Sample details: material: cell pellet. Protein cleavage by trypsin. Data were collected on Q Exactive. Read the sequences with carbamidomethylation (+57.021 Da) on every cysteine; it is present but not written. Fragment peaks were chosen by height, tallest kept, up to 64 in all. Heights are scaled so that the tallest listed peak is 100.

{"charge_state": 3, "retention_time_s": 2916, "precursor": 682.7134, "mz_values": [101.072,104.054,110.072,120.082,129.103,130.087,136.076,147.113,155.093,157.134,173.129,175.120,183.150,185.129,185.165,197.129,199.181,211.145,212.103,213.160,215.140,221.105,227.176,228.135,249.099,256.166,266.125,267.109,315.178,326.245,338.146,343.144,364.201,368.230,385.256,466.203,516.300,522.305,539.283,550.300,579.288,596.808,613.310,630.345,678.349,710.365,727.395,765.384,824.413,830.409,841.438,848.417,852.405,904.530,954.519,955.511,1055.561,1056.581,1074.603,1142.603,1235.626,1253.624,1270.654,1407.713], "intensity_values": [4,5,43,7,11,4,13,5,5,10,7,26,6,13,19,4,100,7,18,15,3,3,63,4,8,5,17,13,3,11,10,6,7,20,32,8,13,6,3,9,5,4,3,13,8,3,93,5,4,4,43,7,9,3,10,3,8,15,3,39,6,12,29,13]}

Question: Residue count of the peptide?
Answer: Length: 18 residues.

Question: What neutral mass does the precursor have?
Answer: Result 2045.118 Da; calc: (m/z − 1.00728) × 3.

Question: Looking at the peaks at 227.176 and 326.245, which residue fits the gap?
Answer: With a residue mass of 99.068, valine (V) matches the gap of 99.069.

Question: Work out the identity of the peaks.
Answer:
y1 +R	175.120
y3 +PL	385.256
y4 +M	516.300
y5 +N	630.345
y6 +P	727.395
y6^2	364.201
y7 +N	841.438
y8 +I	954.519
y9 +T	1055.561
y10 +S	1142.603
y11 +Q	1270.654
y12 +H	1407.713
b2 +II	227.176
b3 +V	326.245
b8	904.530
y3-17	368.230
y5-17	613.310
y6-17	710.365
y7-17	824.413
y11-17	1253.624
b10-18	1074.603
a2	199.181
internal LA-28	157.134
internal PL-28	183.150
internal LA	185.129
internal IV-28	185.165
internal TI-18	197.129
internal PL	211.145
internal NP	212.103
internal IV	213.160
internal TI	215.140
internal IN	228.135
internal EH-18	249.099
internal HQ	266.125
internal EH	267.109
internal AEH	338.146
internal PNM	343.144
internal AEHQ	466.203
imm. Q	101.072
imm. M	104.054
imm. H	110.072

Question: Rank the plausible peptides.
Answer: IIVLAEHQSTINPNMPLR (0.90); else IIVLAEHQSTINPNMPIR (0.10)
Leucine and isoleucine cannot be told apart here.